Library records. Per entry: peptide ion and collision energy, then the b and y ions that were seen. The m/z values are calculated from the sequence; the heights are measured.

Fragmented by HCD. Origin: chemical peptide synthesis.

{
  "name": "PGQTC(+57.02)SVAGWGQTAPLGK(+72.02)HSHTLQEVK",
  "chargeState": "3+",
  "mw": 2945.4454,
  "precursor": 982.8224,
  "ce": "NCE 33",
  "peaks": [[147.113, 280, "y1+"], [155.081, 122, "b2+"], [246.181, 242, "y2+"], [283.140, 869, "b3+"], [384.188, 285, "b4+"], [503.282, 170, "y4+"], [717.414, 196, "y6+"], [773.423, 744, "y13++"], [808.941, 305, "y14++"], [854.473, 249, "y7+"], [858.377, 336, "b9+"], [859.465, 157, "y15++"], [941.505, 512, "y8+"], [952.005, 417, "y17++"], [1073.556, 398, "y19++"], [1078.564, 223, "y9+"], [1101.478, 166, "b11+"], [1109.074, 366, "y20++"], [1335.702, 298, "y11+"], [1545.838, 999, "y13+"]]
}

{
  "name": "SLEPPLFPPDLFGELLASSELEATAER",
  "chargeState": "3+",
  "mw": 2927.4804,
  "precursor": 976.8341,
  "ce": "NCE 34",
  "peaks": [[175.119, 964, "y1+"], [201.123, 859, "b2+"], [304.162, 128, "y2+"], [330.166, 429, "b3+"], [375.199, 173, "y3+"], [476.246, 283, "y4+"], [547.283, 359, "y5+"], [676.326, 383, "y6+"], [784.424, 895, "b7+"], [789.410, 484, "y7+"], [918.453, 308, "y8+"], [1005.485, 365, "y9+"], [1073.039, 309, "y20++"], [1092.517, 999, "y10+"], [1163.554, 940, "y11+"], [1276.638, 381, "y12+"]]
}

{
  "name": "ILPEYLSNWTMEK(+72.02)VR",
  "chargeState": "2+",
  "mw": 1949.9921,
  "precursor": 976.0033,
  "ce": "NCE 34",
  "peaks": [[175.119, 227, "y1+"], [227.175, 92, "b2+"], [274.187, 70, "y2+"], [453.271, 10, "b4+"], [474.303, 170, "y3+"], [603.346, 141, "y4+"], [616.334, 45, "b5+"], [734.387, 204, "y5+"], [835.434, 514, "y6+"], [862.919, 71, "y13++"], [1021.514, 414, "y7+"], [1135.556, 403, "y8+"], [1222.589, 999, "y9+"], [1335.673, 454, "y10+"], [1498.736, 342, "y11+"], [1627.778, 83, "y12+"], [1724.831, 207, "y13+"]]
}

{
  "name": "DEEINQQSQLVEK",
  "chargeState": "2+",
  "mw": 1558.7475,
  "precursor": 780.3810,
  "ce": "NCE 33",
  "peaks": [[147.113, 246, "y1+"], [245.077, 999, "b2+"], [276.155, 277, "y2+"], [374.119, 921, "b3+"], [375.224, 188, "y3+"], [487.203, 83, "b4+"], [488.308, 186, "y4+"], [616.366, 62, "y5+"], [703.398, 376, "y6+"], [729.305, 46, "b6+"], [831.457, 254, "y7+"], [959.516, 158, "y8+"], [1073.559, 593, "y9+"], [1186.643, 126, "y10+"], [1315.685, 40, "y11+"]]
}

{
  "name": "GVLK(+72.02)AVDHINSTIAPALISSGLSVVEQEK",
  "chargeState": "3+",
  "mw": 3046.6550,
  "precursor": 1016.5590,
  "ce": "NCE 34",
  "peaks": [[147.113, 121, "y1+"], [157.097, 48, "b2+"], [270.181, 105, "b3+"], [276.155, 107, "y2+"], [404.214, 205, "y3+"], [446.748, 25, "b8++"], [470.297, 87, "b4+"], [533.257, 508, "y4+"], [541.334, 66, "b5+"], [560.311, 234, "b10++"], [603.828, 67, "b11++"], [632.325, 440, "y5+"], [640.403, 43, "b6+"], [654.351, 63, "b12++"], [731.393, 199, "y6+"], [746.412, 86, "b14++"], [755.430, 29, "b7+"], [778.930, 34, "y15++"], [794.938, 62, "b15++"], [814.449, 21, "y16++"], [818.425, 450, "y7+"], [830.457, 40, "b16++"], [886.999, 23, "b17++"], [892.489, 202, "b8+"], [931.509, 169, "y8+"], [988.531, 533, "y9+"], [1005.573, 374, "b9+"], [1059.084, 38, "b21++"], [1075.563, 473, "y10+"], [1119.616, 240, "b10+"], [1162.595, 999, "y11+"], [1206.648, 122, "b11+"], [1208.676, 48, "b24++"], [1275.679, 441, "y12+"], [1289.690, 450, "y25++"], [1307.695, 241, "b12+"], [1388.763, 197, "y13+"], [1389.748, 119, "y26++"], [1420.779, 354, "b13+"], [1459.800, 78, "y14+"], [1491.817, 926, "b14+"], [1556.853, 438, "y15+"], [1627.890, 66, "y16+"], [1659.906, 74, "b16+"], [1772.990, 37, "b17+"]]
}

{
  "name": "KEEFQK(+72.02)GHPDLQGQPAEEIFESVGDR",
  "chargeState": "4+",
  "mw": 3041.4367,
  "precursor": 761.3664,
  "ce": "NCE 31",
  "peaks": [[174.087, 30, "y3++"], [175.119, 294, "y1+"], [223.622, 10, "y4++"], [258.145, 87, "b2+"], [288.148, 59, "b6+++"], [290.146, 45, "y2+"], [347.167, 185, "y3+"], [387.187, 56, "b3+"], [405.193, 30, "y7++"], [446.236, 98, "y4+"], [522.923, 111, "b13+++"], [526.256, 13, "y9++"], [533.268, 349, "y5+"], [534.256, 118, "b4+"], [565.609, 16, "b14+++"], [597.960, 106, "b15+++"], [626.296, 4, "y11++"], [634.799, 32, "b10++"], [662.310, 532, "y6+"], [662.314, 532, "b5+"], [674.823, 274, "y12++"], [691.341, 125, "b11++"], [738.852, 15, "y13++"], [745.362, 43, "b19+++"], [755.370, 282, "b12++"], [767.363, 5, "y14++"], [783.881, 82, "b13++"], [794.384, 10, "y21+++"], [809.379, 479, "y7+"], [847.910, 999, "b14++"], [862.430, 20, "b6+"], [887.934, 33, "y16++"], [896.437, 21, "b15++"], [899.433, 9, "b23+++"], [922.463, 216, "y8+"], [931.955, 47, "b16++"], [996.477, 130, "b17++"], [1051.505, 113, "y9+"], [1056.511, 61, "b8+"], [1060.998, 300, "b18++"], [1062.503, 180, "y19++"], [1117.540, 62, "b19++"], [1180.548, 183, "y10+"], [1251.585, 75, "y11+"], [1268.591, 17, "b10+"], [1348.638, 157, "y12+"], [1348.646, 157, "b23++"]]
}

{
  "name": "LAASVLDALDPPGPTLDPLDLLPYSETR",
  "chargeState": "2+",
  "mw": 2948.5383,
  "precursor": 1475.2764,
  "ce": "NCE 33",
  "peaks": [[175.119, 955, "y1+"], [185.128, 276, "b2+"], [256.166, 274, "b3+"], [343.198, 246, "b4+"], [442.266, 191, "b5+"], [752.357, 742, "y6+"], [865.441, 157, "y7+"], [865.454, 157, "y15++"], [978.525, 681, "y8+"], [991.017, 800, "y18++"], [1303.689, 999, "y11+"]]
}

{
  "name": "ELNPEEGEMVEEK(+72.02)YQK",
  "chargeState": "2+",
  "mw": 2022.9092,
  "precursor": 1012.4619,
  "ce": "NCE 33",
  "peaks": [[147.113, 171, "y1+"], [243.134, 344, "b2+"], [275.171, 156, "y2+"], [357.177, 103, "b3+"], [438.235, 422, "y3+"], [638.351, 471, "y4+"], [767.393, 366, "y5+"], [834.377, 361, "y13++"], [875.380, 134, "b14++"], [896.436, 695, "y6+"], [995.504, 606, "y7+"], [1126.545, 551, "y8+"], [1255.588, 241, "y9+"], [1312.609, 999, "y10+"], [1441.651, 578, "y11+"], [1570.694, 263, "y12+"], [1667.747, 485, "y13+"]]
}

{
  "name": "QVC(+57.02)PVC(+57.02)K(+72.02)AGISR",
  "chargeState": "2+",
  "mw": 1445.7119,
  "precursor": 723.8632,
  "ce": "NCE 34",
  "peaks": [[175.119, 895, "y1+"], [228.134, 982, "b2+"], [262.151, 573, "y2+"], [432.257, 757, "y4+"], [503.294, 999, "y5+"], [703.410, 727, "y6+"]]
}

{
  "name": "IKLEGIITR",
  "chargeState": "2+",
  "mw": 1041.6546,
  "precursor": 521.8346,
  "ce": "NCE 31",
  "peaks": [[175.119, 292, "y1+"], [242.186, 186, "b2+"], [276.167, 40, "y2+"], [355.270, 66, "b3+"], [389.251, 43, "y3+"], [401.245, 30, "y7++"], [465.293, 589, "y8++"], [484.313, 14, "b4+"], [502.335, 40, "y4+"], [541.334, 8, "b5+"], [559.356, 226, "y5+"], [688.399, 440, "y6+"], [801.483, 999, "y7+"], [929.578, 46, "y8+"]]
}

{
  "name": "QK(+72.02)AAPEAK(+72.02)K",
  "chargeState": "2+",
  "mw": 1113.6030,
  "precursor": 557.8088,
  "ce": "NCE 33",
  "peaks": [[147.113, 305, "y1+"], [322.684, 130, "y5++"], [329.182, 121, "b2+"], [347.229, 429, "y2+"], [358.203, 12, "y6++"], [400.219, 59, "b3+"], [418.266, 229, "y3+"], [471.256, 59, "b4+"], [493.779, 29, "y8++"], [547.309, 44, "y4+"], [568.309, 14, "b5+"], [644.361, 999, "y5+"], [715.398, 301, "y6+"], [768.389, 73, "b7+"], [786.436, 589, "y7+"], [968.505, 15, "b8+"], [986.552, 39, "y8+"]]
}

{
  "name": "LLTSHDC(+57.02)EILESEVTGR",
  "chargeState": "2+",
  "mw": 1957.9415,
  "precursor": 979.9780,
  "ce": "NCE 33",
  "peaks": [[175.119, 197, "y1+"], [227.175, 287, "b2+"], [232.140, 127, "y2+"], [333.188, 233, "y3+"], [432.257, 220, "y4+"], [552.314, 89, "b5+"], [648.331, 372, "y6+"], [667.341, 157, "b6+"], [764.353, 116, "b13++"], [772.854, 457, "y13++"], [777.374, 381, "y7+"], [816.370, 191, "y14++"], [866.894, 198, "y15++"], [890.458, 672, "y8+"], [956.414, 246, "b8+"], [1003.542, 365, "y9+"], [1069.498, 185, "b9+"], [1132.584, 356, "y10+"], [1182.582, 80, "b10+"], [1292.615, 633, "y11+"], [1407.642, 999, "y12+"], [1544.701, 232, "y13+"], [1631.733, 125, "y14+"], [1732.781, 93, "y15+"]]
}